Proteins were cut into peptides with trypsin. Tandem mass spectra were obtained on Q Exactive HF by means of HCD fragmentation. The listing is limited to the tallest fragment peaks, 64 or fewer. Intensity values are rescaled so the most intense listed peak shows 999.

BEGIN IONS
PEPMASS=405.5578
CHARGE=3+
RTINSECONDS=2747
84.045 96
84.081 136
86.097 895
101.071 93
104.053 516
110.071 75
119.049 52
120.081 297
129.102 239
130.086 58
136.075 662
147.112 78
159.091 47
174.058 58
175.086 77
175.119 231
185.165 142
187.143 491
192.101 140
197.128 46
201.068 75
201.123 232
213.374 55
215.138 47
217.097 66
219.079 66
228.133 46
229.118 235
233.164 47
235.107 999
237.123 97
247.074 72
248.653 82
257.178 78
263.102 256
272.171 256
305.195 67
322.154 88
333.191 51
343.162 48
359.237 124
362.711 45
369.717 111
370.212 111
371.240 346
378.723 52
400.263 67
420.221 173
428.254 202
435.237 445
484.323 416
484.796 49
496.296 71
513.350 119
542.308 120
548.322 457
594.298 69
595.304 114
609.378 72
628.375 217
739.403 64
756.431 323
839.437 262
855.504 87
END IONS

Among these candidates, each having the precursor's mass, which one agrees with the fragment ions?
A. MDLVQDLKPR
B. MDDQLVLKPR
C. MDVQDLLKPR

A - MDLVQDLKPR. b and y ions matched: 13 for A, 8 for B and 9 for C.

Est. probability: 99%
Assignments: 84.05 Imm-Q-NH3, 84.08 Imm-K-NH3, 86.10 Imm-L/I, 101.07 Imm-Q, 104.05 Imm-M, 175.12 y1, 219.08 a2, 247.07 b2, 257.18 y4^2+, 272.17 y2, 343.16 internal VQD, 369.72 y6-H2O^2+, 370.21 y6-NH3^2+, 378.72 y6^2+, 400.26 y3, 428.25 y7^2+, 484.80 y8^2+, 513.35 y4, 542.31 y9^2+, 628.38 y5, 739.40 y6-NH3, 756.43 y6, 855.50 y7